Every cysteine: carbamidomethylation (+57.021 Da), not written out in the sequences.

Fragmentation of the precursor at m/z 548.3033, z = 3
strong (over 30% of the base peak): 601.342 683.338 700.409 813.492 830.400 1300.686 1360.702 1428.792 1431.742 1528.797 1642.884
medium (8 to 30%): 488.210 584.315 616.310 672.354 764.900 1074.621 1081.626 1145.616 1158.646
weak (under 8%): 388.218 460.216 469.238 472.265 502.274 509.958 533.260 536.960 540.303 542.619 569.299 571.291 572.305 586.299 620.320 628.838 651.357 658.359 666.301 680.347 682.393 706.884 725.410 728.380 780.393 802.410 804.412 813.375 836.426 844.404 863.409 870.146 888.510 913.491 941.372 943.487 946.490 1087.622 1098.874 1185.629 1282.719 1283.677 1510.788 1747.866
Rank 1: DVKPENFLVGRPGSK
Certainty: 99%
Mods: none; Chemical formula: C73H119N21O22; Calculated mass: 1641.8839 Da; Precursor mass error: +2.6 ppm; Explained intensity: 59%; Cleavages seen: 9 of 14; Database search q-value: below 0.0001; Residues whose order the peaks leave open: P4-E5, G10-R11, P12-K15
Assigned peaks:
* 388.218 = y4
* 601.342 = y6
* 700.409 = y7
* 813.492 = y8
* 1300.686 = y12
* 1428.792 = y13
* 509.958 = y14+++
* 569.299 = b5
* 683.338 = b6
* 830.400 = b7
* 943.487 = b8
* 584.315 = y6-NH3
* 682.393 = y7-H2O
* 472.265 = y9-NH3++
* 1185.629 = y11-H2O
* 1283.677 = y12-NH3
* 666.301 = b6-NH3
* 813.375 = b7-NH3
* 802.410 = a7
* 542.619 = precursor-NH3+++
* 1642.884 = precursor
* 469.238 = internal KPEN
* 488.210 = internal PENF

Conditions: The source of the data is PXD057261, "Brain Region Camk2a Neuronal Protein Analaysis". The sample was sourced from Mus musculus. Conditions of this sample: extract: BONCAT-labelled protein enrichment (DBCO beads). Digest: trypsin. The instrument in this experiment was timsTOF Pro.